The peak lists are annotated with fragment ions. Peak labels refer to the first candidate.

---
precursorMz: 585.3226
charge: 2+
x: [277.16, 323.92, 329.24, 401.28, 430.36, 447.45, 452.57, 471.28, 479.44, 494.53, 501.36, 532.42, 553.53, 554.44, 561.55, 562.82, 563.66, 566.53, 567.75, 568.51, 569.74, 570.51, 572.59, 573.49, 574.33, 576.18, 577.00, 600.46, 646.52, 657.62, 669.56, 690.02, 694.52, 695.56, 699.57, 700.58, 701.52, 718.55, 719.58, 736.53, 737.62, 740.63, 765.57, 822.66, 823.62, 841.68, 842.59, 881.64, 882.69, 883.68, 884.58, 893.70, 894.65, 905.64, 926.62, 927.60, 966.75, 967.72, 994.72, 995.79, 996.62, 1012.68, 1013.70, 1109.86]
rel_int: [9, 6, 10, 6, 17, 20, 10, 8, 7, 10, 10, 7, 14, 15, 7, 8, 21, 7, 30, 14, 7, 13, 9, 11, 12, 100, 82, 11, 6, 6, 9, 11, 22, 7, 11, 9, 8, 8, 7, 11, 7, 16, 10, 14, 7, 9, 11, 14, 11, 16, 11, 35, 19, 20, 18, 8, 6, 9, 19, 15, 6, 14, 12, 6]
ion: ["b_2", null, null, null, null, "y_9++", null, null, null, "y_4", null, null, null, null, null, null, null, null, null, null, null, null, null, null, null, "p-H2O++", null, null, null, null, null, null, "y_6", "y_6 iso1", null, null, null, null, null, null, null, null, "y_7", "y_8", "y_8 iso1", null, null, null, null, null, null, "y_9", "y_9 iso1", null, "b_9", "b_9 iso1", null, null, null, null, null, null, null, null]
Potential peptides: {"FEAGASILHPK": "99%"}
Mods: none
Formula: C54H84N14O15
Precursor error: +5.6 ppm
Backbone bonds with an ion: 6 of 10
Neutral mass: 1168.631 Da
Order not shown by the fragments: F1-E2, S6-I7, L8-H9, P10-K11

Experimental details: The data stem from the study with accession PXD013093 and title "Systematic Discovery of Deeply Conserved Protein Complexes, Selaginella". The sample is from Selaginella moellendorffii. Sample conditions: run type: fraction series; material: green tissue; extract: native protein extract, size exclusion chromatography; fraction: SEC fraction 26. The digesting enzyme was trypsin. Instrument | Orbitrap Fusion Lumos. MS2 resolution: low (0.5 m/z tolerance).